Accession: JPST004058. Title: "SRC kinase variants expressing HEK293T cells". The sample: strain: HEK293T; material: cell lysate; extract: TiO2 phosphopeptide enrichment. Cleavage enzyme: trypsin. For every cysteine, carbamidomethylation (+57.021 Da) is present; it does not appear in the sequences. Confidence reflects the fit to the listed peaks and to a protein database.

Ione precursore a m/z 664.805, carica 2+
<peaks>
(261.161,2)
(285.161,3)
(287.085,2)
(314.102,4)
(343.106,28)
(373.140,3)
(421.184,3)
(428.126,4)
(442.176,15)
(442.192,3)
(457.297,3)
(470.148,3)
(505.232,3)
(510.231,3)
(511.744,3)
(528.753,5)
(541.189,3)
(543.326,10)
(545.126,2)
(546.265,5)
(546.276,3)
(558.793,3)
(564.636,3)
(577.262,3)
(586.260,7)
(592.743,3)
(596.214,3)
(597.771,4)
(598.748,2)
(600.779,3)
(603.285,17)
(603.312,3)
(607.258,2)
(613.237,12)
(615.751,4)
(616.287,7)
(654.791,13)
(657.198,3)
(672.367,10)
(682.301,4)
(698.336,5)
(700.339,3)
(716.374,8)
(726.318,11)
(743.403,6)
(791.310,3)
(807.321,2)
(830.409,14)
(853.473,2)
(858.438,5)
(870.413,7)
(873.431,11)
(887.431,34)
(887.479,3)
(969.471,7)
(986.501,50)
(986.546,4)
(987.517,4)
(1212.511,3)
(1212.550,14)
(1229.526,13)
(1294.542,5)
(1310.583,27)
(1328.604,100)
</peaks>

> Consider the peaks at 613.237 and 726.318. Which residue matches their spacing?
Taking the difference yields 113.081, in agreement with leucine or isoleucine (L/I), residue mass 113.084.

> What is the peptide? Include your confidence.
VY[Phospho]VGNLGNNGNK
Certainty: 99%
Lower-ranked matches: nothing close

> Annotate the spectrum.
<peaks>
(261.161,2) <unassigned>
(285.161,3) <unassigned>
(287.085,2) <unassigned>
(314.102,4) <unassigned>
(343.106,28) <b2>
(373.140,3) <unassigned>
(421.184,3) <unassigned>
(428.126,4) <unassigned>
(442.176,15) <b3>
(442.192,3) <unassigned>
(457.297,3) <unassigned>
(470.148,3) <unassigned>
(505.232,3) <unassigned>
(510.231,3) <unassigned>
(511.744,3) <unassigned>
(528.753,5) <unassigned>
(541.189,3) <unassigned>
(543.326,10) <unassigned>
(545.126,2) <unassigned>
(546.265,5) <y5>
(546.276,3) <unassigned>
(558.793,3) <unassigned>
(564.636,3) <unassigned>
(577.262,3) <unassigned>
(586.260,7) <y6-NH3>
(592.743,3) <unassigned>
(596.214,3) <b5-NH3>
(597.771,4) <unassigned>
(598.748,2) <unassigned>
(600.779,3) <unassigned>
(603.285,17) <y6>
(603.312,3) <unassigned>
(607.258,2) <unassigned>
(613.237,12) <b5>
(615.751,4) <unassigned>
(616.287,7) <unassigned>
(654.791,13) <unassigned>
(657.198,3) <unassigned>
(672.367,10) <unassigned>
(682.301,4) <unassigned>
(698.336,5) <unassigned>
(700.339,3) <unassigned>
(716.374,8) <y7>
(726.318,11) <b6>
(743.403,6) <unassigned>
(791.310,3) <unassigned>
(807.321,2) <unassigned>
(830.409,14) <y8>
(853.473,2) <unassigned>
(858.438,5) <unassigned>
(870.413,7) <y9-NH3>
(873.431,11) <unassigned>
(887.431,34) <y9>
(887.479,3) <unassigned>
(969.471,7) <y10-NH3>
(986.501,50) <y10>
(986.546,4) <unassigned>
(987.517,4) <unassigned>
(1212.511,3) <y11-NH3>
(1212.550,14) <unassigned>
(1229.526,13) <y11>
(1294.542,5) <unassigned>
(1310.583,27) <unassigned>
(1328.604,100) <precursor>
</peaks>